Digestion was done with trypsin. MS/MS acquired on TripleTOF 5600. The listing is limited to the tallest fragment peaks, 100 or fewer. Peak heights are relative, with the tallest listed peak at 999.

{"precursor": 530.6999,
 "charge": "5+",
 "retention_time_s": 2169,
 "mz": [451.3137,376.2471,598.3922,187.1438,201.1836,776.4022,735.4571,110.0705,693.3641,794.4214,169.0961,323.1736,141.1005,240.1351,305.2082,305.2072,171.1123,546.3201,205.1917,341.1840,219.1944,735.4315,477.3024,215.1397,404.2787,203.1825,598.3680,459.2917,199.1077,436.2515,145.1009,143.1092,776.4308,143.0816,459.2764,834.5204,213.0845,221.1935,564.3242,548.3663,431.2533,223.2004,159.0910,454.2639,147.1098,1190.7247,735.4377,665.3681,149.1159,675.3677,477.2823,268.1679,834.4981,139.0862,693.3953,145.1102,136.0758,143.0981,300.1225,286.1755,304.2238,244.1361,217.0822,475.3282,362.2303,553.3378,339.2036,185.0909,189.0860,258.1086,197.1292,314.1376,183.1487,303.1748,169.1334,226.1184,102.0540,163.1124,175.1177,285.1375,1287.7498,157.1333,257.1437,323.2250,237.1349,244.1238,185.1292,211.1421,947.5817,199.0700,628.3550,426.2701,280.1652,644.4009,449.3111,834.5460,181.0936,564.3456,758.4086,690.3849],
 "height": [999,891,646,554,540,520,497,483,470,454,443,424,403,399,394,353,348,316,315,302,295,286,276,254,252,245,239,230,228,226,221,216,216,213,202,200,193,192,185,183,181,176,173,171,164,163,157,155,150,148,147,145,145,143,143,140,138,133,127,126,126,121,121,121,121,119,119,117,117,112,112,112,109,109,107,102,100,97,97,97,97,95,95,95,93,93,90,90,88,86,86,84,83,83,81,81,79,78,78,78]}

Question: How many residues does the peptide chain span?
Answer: It contains 20 residues.

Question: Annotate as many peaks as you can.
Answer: 102.0540 imm E, 110.0705 imm H, 258.1086 int. AAD, 286.1755 int. TLA, 305.2082 cleaved tag, 376.2471 b1, 449.3111 a2, 451.3137 y1, 454.2639 int. PAATI, 459.2917 b2-H2O, 477.3024 b2, 546.3201 b3-H2O, 564.3242 b3, 598.3922 y2, 644.4009 y9++, 665.3681 a4, 675.3677 b4-H2O, 693.3641 b4, 735.4377 y3, 776.4022 b5-H2O, 794.4214 b5, 834.5204 y4, 947.5817 y5, 1190.7247 y8, 1287.7498 y9

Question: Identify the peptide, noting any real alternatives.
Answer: [iTRAQ8plex]-ATSETLAADPTPAATIVHFK[iTRAQ8plex]
Reliability: 0.99

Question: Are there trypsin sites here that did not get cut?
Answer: Missed cleavages: none.

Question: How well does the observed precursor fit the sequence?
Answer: The calculated m/z comes out at 530.7000, for an error of -0.1 ppm.